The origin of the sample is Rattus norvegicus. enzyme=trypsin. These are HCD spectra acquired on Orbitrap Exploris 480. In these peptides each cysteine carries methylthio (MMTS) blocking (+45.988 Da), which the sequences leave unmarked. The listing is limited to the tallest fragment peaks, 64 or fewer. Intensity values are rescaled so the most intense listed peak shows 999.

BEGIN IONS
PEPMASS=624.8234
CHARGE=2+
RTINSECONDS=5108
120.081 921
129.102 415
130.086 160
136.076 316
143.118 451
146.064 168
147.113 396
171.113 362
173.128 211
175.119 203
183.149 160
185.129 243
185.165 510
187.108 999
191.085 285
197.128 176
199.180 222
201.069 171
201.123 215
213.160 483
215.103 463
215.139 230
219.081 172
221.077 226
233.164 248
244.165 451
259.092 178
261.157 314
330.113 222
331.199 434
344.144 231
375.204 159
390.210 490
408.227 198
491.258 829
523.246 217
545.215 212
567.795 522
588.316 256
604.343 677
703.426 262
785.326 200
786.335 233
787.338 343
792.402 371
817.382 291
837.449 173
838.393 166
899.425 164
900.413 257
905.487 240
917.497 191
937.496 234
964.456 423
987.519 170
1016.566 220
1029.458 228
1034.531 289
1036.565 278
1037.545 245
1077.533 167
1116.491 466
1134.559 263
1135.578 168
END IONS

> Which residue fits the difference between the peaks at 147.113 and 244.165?
Gap of 97.052 observed, consistent with residue mass 97.053 for proline (P).

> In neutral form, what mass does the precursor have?
The calculation (m/z − 1.00728) × 2 returns 1247.632 Da.

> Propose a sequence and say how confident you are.
DVEINGVFMPK [near certain, 99%]

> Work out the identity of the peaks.
immonium F = 120.081, y1-H2O = 129.102, y1-NH3 = 130.086, y1 = 147.113, a2 = 187.108, b2 = 215.103, y2 = 244.165, b3 = 344.144, y3 = 375.204, y7 = 792.402, y8 = 905.487, y9 = 1034.531

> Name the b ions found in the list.
b2 and b3.

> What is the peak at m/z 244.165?
The annotation at m/z 244.165 is y2, which stands for the last 2 residues (PK), charge 1+.

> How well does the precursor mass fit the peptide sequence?
+8.2 ppm, based on a calculated m/z of 624.8183.